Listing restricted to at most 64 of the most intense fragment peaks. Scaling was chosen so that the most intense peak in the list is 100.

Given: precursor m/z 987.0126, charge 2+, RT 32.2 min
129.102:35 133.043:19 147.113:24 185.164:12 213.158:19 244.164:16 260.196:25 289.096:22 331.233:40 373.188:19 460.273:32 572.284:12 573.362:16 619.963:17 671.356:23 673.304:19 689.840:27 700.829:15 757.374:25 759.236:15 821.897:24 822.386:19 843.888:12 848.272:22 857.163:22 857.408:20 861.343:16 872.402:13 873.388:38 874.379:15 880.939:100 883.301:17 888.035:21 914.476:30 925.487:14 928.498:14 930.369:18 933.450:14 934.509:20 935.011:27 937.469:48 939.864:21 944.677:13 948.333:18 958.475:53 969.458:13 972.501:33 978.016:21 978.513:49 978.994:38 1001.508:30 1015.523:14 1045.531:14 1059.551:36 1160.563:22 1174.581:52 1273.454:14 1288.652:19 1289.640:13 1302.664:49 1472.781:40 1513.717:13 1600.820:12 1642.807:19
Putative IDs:
#1 VLC[Carbamidomethyl]QGLKDSPC[Propionamide]QLEALK	fair, 70%
Measured neutral mass: 1972.011 Da
Fragment assignments: y1-H2O at 129.102 | C(cam) immonium at 133.043 | y1 at 147.113 | a2 at 185.164 | b2 at 213.158 | y2 at 260.196 | int C[Carbamidomethyl]Q at 289.096 | y3 at 331.233 | b3 at 373.188 | y4 at 460.273 | y5 at 573.362 | b6 at 671.356 | b12(2+) at 700.829 | b13(2+) at 757.374 | b14(2+) at 821.897 | b15(2+) at 857.408 | y15(2+) at 880.939 | b8 at 914.476 | y16(2+) at 937.469 | y8 at 972.501 | prec-H2O(2+) at 978.016 | prec-NH3(2+) at 978.513 | b9 at 1001.508 | y9 at 1059.551 | y10 at 1174.581 | y11 at 1302.664 | y13 at 1472.781 | y14 at 1600.820 | b14 at 1642.807

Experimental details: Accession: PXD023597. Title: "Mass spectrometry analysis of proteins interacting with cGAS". The biological material was derived from Homo sapiens. Recorded for this sample: strain: HEK293A; material: cell lysate immunoprecipitate; extract: S-protein agarose pull-down, SDS-PAGE gel slices, trypsin digest. Digested with trypsin. The measurements used LTQ Orbitrap Elite as the mass spectrometer and HCD for fragmentation.